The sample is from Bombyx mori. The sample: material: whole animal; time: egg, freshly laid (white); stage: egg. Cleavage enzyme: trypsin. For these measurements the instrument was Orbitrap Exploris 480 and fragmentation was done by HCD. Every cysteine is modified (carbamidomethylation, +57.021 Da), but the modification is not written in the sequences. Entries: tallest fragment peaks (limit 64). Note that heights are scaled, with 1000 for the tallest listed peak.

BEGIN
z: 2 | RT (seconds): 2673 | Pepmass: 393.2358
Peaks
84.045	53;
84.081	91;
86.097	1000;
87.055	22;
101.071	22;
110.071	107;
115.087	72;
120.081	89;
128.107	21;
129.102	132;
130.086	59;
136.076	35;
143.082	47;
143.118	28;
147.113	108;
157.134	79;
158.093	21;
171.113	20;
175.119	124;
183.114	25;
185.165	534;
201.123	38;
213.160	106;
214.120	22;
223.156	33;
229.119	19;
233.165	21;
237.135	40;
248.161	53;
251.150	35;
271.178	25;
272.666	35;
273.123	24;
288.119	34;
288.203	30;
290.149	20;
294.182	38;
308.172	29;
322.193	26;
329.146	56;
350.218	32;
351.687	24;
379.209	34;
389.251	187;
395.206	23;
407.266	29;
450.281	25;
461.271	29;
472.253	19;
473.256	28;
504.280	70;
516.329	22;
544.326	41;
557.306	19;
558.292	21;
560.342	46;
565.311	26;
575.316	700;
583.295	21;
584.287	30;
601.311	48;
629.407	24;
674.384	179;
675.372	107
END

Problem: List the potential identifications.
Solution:
1. AAVHIFK [99%]

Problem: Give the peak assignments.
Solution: 86.10 immonium L/I, 129.10 y1-H2O, 147.11 y1, 110.07 immonium H, 84.08 immonium K-NH3, 120.08 immonium F, 115.09 a2, 130.09 y1-NH3, 143.08 b2, 544.33 y4, 294.18 y2, 272.67 y4²⁺, 379.21 b4, 350.22 VHI internal, 407.27 y3, 308.17 AVH internal

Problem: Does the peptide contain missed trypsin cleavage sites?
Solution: No missed sites.

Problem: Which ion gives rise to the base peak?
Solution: The peak at m/z 86.097 is the ion immonium L/I, which here means the immonium ion of leucine or isoleucine.

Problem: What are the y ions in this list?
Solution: y1, y2, y3 and y4.